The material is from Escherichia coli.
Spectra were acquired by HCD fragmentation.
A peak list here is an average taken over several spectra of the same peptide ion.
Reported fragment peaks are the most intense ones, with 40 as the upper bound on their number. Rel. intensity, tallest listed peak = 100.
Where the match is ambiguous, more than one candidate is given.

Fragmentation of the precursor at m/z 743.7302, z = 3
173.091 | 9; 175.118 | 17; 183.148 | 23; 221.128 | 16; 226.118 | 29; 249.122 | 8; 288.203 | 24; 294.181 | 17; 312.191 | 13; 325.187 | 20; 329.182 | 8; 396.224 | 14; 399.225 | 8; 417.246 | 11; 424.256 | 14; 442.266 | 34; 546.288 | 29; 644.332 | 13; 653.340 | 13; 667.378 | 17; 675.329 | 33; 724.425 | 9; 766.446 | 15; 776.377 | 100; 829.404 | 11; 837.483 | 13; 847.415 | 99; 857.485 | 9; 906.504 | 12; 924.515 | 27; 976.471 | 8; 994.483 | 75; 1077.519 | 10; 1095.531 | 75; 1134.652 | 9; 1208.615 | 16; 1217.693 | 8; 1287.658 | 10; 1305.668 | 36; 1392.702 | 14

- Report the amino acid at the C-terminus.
  Arginine, i.e. R.

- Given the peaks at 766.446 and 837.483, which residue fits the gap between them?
  Gap 71.037: alanine (A), residue mass 71.037.

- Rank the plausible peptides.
  AEKLPQVASPLTFATEEEIR (almost certain, 99%)

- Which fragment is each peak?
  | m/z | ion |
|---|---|
| 776.377 | y6+ |
| 847.415 | y7+ |
| 1095.531 | y9+ |
| 994.483 | y8+ |
| 1305.668 | y11+ |
| 442.266 | b4+ |
| 675.329 | y5+ |
| 546.288 | y4+ |
| 226.118 | int. PQ |
| 924.515 | b9+ |
| 288.203 | y2+ |
| 325.187 | b6-H2O++ |
| 175.118 | y1+ |
| 667.378 | b6+ |
| 294.181 | int. PLT-H2O |
| 221.128 | int. TF-CO |
| 1208.615 | y10+ |
| 766.446 | b7+ |
| 424.256 | b4-H2O+ |
| 396.224 | int. PQVA |
| 1392.702 | y12+ |
| 837.483 | b8+ |
| 312.191 | int. PLT |
| 644.332 | y11-H2O++ |
| 653.340 | y11++ |
| 906.504 | b9-H2O+ |
| 829.404 | y7-H2O+ |
| 417.246 | y3+ |
| 1287.658 | y11-H2O+ |
| 1077.519 | y9-H2O+ |
| 1134.652 | b11+ |
| 173.091 | a2+ |
| 976.471 | y8-H2O+ |
| 329.182 | b3+ |
| 399.225 | int. SPLT |
| 249.122 | int. TF |
| 1217.693 | b12-H2O+ |

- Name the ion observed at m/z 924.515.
  The peak at m/z 924.515 belongs to b9+, i.e. the first 9 residues (AEKLPQVAS), charge 1+.

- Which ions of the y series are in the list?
  y1, y2, y3, y4, y5, y6, y7, y8, y9, y10, y11 and y12.